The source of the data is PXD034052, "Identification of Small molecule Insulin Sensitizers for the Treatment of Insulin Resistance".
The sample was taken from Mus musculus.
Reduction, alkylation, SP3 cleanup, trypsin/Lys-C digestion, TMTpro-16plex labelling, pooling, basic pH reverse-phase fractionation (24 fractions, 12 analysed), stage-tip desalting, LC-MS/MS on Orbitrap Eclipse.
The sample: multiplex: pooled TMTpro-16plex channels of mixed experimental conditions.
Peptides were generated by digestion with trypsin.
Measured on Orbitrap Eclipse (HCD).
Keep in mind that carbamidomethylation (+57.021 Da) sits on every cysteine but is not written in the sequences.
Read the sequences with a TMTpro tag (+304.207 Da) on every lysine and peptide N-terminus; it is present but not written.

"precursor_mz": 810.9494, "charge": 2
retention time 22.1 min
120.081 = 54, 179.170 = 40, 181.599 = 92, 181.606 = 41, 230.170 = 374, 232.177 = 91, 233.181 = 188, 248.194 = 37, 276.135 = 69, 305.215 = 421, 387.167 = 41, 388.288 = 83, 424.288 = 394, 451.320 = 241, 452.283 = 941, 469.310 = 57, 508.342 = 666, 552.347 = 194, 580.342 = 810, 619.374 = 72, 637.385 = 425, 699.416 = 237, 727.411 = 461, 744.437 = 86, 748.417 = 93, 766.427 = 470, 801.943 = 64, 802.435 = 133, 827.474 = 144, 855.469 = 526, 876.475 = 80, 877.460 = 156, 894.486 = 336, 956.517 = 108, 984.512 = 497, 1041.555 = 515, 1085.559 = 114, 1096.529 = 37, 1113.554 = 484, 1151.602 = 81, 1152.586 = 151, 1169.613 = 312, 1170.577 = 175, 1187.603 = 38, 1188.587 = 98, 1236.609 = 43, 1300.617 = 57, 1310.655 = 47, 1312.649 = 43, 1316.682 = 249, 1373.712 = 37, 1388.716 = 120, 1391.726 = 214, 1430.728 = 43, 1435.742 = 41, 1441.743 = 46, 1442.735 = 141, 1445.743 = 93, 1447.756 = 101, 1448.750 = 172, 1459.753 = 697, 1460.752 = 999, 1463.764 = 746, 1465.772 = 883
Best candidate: FQFQEEGK
Conf.: 99%
Also possible: none
Molecular formula: C62[13C]14H115N13[15N]4O21
Calculated mass: 1619.8805 Da
Mass error: +2.3 ppm
Share of listed intensity explained: 60%
Cleavages seen: 7 of 7
Source protein: Actin-related protein 2/3 complex subunit 2 (Arpc2, Q9CVB6)
Protein's organism: Mus musculus
Fragment assignments:
120.081 = 54 = F immonium, 179.170 = 40 = none, 181.599 = 92 = none, 181.606 = 41 = none, 230.170 = 374 = none, 232.177 = 91 = none, 233.181 = 188 = none, 248.194 = 37 = none, 276.135 = 69 = int QF, 305.215 = 421 = intact tag, 387.167 = 41 = none, 388.288 = 83 = none, 424.288 = 394 = a1, 451.320 = 241 = y1, 452.283 = 941 = b1, 469.310 = 57 = none, 508.342 = 666 = y2, 552.347 = 194 = a2, 580.342 = 810 = b2, 619.374 = 72 = y3-H2O, 637.385 = 425 = y3, 699.416 = 237 = a3, 727.411 = 461 = b3, 744.437 = 86 = none, 748.417 = 93 = y4-H2O, 766.427 = 470 = y4, 801.943 = 64 = p-H2O²⁺, 802.435 = 133 = p-NH3²⁺, 827.474 = 144 = a4, 855.469 = 526 = b4, 876.475 = 80 = y5-H2O, 877.460 = 156 = y5-NH3, 894.486 = 336 = y5, 956.517 = 108 = a5, 984.512 = 497 = b5, 1041.555 = 515 = y6, 1085.559 = 114 = a6, 1096.529 = 37 = b6-NH3, 1113.554 = 484 = b6, 1151.602 = 81 = y7-H2O, 1152.586 = 151 = none, 1169.613 = 312 = y7, 1170.577 = 175 = b7, 1187.603 = 38 = none, 1188.587 = 98 = none, 1236.609 = 43 = none, 1300.617 = 57 = none, 1310.655 = 47 = none, 1312.649 = 43 = none, 1316.682 = 249 = none, 1373.712 = 37 = none, 1388.716 = 120 = none, 1391.726 = 214 = none, 1430.728 = 43 = none, 1435.742 = 41 = none, 1441.743 = 46 = none, 1442.735 = 141 = none, 1445.743 = 93 = none, 1447.756 = 101 = none, 1448.750 = 172 = none, 1459.753 = 697 = none, 1460.752 = 999 = none, 1463.764 = 746 = none, 1465.772 = 883 = none